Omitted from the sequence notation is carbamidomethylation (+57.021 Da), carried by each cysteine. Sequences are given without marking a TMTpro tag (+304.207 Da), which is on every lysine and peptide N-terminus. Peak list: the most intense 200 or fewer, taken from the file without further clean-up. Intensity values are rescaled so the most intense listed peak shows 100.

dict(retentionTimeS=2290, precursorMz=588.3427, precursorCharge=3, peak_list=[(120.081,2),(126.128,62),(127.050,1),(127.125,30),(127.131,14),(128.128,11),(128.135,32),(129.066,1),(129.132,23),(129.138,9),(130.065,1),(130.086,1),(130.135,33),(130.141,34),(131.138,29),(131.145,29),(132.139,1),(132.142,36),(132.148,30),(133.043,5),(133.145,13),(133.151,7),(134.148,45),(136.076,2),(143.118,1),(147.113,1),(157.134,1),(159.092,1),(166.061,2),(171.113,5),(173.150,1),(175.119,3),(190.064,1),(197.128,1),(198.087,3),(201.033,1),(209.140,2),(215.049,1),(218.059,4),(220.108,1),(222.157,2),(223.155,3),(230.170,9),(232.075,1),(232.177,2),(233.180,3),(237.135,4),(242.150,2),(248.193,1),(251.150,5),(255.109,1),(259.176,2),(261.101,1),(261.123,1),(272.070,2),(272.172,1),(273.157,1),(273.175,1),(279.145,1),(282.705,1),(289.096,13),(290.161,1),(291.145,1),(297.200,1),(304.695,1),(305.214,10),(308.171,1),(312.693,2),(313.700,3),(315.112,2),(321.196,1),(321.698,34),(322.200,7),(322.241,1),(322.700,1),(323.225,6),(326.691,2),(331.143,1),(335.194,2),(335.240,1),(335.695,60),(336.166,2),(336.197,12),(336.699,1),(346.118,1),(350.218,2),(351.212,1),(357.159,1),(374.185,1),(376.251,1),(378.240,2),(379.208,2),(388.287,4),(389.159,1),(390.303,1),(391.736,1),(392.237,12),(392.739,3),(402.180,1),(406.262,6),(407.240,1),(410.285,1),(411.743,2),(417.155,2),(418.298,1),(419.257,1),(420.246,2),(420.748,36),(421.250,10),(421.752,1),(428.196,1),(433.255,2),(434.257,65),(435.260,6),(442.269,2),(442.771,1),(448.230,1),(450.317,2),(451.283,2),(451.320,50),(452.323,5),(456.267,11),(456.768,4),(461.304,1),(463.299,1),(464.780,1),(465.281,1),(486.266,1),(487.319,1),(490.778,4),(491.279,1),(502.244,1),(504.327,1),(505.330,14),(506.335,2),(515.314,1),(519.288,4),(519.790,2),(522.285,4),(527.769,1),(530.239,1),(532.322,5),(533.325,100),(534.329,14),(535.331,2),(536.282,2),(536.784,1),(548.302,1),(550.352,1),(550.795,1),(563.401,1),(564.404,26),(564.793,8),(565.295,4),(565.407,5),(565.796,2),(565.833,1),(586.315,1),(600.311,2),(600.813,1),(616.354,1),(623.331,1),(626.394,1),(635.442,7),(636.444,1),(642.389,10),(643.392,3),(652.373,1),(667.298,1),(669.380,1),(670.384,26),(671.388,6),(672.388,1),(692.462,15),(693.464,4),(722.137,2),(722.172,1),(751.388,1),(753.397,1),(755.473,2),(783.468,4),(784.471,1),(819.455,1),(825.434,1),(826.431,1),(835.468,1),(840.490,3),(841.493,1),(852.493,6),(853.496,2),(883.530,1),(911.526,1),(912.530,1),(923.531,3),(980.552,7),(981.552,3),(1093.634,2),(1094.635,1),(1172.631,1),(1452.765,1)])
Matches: {"EVHLGACGALK": "99%"}
Mods: only the fixed ones; Calculated mass: 1762.0057 Da; Cleavages seen: 10 of 10; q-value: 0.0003; Measured neutral mass: 1762.006 Da; Order not shown by the fragments: none
What each peak is: 533.325 = b(2); 434.257 = b(1); 126.128 = reporter; 335.695 = b(3)++; 451.320 = y(1); 134.148 = reporter; 132.142 = reporter; 420.748 = b(5)++; 130.141 = reporter; 130.135 = reporter; 128.135 = reporter; 127.125 = reporter; 132.148 = reporter; 131.138 = reporter; 131.145 = reporter; 670.384 = b(3); 564.404 = y(2); 129.132 = reporter; 692.462 = y(4); 127.131 = reporter; 534.329 = b(2) 13C; 505.330 = a(2); 289.096 = internal GAC; 133.145 = reporter; 392.237 = b(4)++; 336.197 = b(3)++ 13C; 128.128 = reporter; 456.267 = b(6)++; 421.250 = b(5)++ 13C; 642.389 = a(3); 305.214 = cleaved tag; 129.138 = reporter; 564.793 = b(8)++; 133.151 = reporter; 635.442 = y(3); 980.552 = y(7); 406.262 = a(1); 852.493 = y(5); 435.260 = b(1) 13C; 671.388 = b(3) 13C; 133.043 = imm. C(cam); 565.407 = y(2) 13C; 452.323 = y(1) 13C; 251.150 = internal HL; 171.113 = internal LG; 456.768 = b(6)++ 13C; 237.135 = internal VH; 565.295 = b(8)++ 13C; 783.468 = b(4); 218.059 = internal CG; 490.778 = y(7)++; 693.464 = y(4) 13C; 392.739 = b(4)++ 13C; 840.490 = b(5); 643.392 = a(3) 13C; 223.155 = internal HL-CO; 923.531 = y(6); 981.552 = y(7) 13C; 536.282 = b(7)++; 242.150 = internal LGA; 350.218 = internal VHL; 600.311 = b(9)++; 209.140 = internal VH-CO; 506.335 = a(2) 13C; 379.208 = internal HLGA; 535.331 = b(2) 13C2; 1093.634 = y(8); 411.743 = b(5)-H2O++; 755.473 = a(4); 326.691 = b(3)-H2O++; 853.496 = y(5) 13C; 565.796 = b(8)++ 13C2; 515.314 = b(2)-H2O; 636.444 = y(3) 13C; 308.171 = internal HLG; 536.784 = b(7)++ 13C; 336.699 = b(3)++ 13C2; 911.526 = b(6); 652.373 = b(3)-H2O; 600.813 = b(9)++ 13C; 402.180 = internal LGAC; 491.279 = y(7)++ 13C; 883.530 = a(6); 282.705 = y(2)++; 232.075 = internal AC; 132.139 = reporter; 407.240 = internal VHLG; 784.471 = b(4) 13C; 912.530 = b(6) 13C; 143.118 = internal LG-CO; 129.066 = internal GA; 190.064 = internal CG-CO; 421.752 = b(5)++ 13C2; 672.388 = b(3) 13C2; 835.468 = y(5)-NH3; 346.118 = internal GACG; 841.493 = b(5) 13C; 1094.635 = y(8) 13C

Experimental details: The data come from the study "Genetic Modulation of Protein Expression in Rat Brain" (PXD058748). Origin (species): Rattus norvegicus. Recorded for this sample: material: whole brain. Peptides were produced with trypsin as the protease. Tandem mass spectra were obtained on Orbitrap Fusion by means of HCD fragmentation.